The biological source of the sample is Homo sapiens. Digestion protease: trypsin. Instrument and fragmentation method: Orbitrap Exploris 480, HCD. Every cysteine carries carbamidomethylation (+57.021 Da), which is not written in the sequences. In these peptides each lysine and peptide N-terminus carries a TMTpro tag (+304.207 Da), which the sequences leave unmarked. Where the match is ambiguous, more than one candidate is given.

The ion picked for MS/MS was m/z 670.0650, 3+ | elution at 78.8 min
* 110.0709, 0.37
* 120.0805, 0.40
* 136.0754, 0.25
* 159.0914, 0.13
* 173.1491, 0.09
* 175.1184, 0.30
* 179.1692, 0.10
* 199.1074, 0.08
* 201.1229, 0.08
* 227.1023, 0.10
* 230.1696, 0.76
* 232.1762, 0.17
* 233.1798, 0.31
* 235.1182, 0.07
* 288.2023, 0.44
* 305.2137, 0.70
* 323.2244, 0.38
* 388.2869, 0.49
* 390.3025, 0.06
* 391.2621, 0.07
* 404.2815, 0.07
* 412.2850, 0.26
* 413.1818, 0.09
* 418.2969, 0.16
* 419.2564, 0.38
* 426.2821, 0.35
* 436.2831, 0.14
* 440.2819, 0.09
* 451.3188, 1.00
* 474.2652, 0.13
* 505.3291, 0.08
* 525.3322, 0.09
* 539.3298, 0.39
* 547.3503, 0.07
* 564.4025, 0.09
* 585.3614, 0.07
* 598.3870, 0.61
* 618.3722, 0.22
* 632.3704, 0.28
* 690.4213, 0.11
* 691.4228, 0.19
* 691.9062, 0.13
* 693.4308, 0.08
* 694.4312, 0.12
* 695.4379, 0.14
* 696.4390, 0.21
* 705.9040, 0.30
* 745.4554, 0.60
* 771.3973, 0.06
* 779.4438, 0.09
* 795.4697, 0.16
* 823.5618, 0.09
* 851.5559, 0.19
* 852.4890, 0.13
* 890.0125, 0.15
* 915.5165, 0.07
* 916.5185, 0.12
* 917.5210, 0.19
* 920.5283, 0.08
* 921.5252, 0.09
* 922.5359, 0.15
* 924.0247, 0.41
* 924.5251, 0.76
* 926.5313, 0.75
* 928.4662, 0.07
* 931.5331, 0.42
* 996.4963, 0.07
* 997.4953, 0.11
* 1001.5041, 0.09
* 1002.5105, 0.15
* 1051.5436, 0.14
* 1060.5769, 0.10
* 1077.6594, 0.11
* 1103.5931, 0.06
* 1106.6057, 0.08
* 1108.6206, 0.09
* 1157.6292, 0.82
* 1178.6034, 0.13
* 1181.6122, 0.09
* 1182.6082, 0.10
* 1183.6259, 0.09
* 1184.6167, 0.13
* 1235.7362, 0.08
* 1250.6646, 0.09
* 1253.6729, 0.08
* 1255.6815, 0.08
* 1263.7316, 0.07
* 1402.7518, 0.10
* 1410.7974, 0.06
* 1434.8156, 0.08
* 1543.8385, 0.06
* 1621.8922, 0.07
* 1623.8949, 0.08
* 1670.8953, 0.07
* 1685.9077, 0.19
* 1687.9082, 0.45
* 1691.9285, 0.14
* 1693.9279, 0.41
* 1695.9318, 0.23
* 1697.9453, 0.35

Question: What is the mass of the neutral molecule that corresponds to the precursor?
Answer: By the relation M = (m/z − 1.00728) × 3, M is 2007.173 Da.

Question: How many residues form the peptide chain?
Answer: Length: 8 residues.

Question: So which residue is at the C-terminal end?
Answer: Lysine (K).

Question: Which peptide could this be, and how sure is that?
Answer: NKPEWFFK (99%)

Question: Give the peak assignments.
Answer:
| m/z | ion |
|---|---|
| 451.3188 | y1 |
| 598.3870 | y2 |
| 745.4554 | y3 |
| 931.5331 | y4 |
| 1060.5769 | y5 |
| 1157.6292 | y6 |
| 795.4697 | y7(2+) |
| 419.2564 | b1 |
| 851.5559 | b2 |
| 426.2821 | b2(2+) |
| 1077.6594 | b4 |
| 539.3298 | b4(2+) |
| 1263.7316 | b5 |
| 632.3704 | b5(2+) |
| 1410.7974 | b6 |
| 705.9040 | b6(2+) |
| 779.4438 | b7(2+) |
| 391.2621 | a1 |
| 823.5618 | a2 |
| 1235.7362 | a5 |
| 413.1818 | int. PEW |
| 120.0805 | imm(F) |
| 159.0914 | imm(W) |
| 305.2137 | tag ion |

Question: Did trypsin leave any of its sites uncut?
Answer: No missed sites.

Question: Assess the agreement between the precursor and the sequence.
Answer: The calculated m/z is 670.0661, so the error is -1.6 ppm.

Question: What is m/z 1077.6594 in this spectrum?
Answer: The peak at m/z 1077.6594 is assigned to b4, which represents the first 4 residues (NKPE), charge 1+.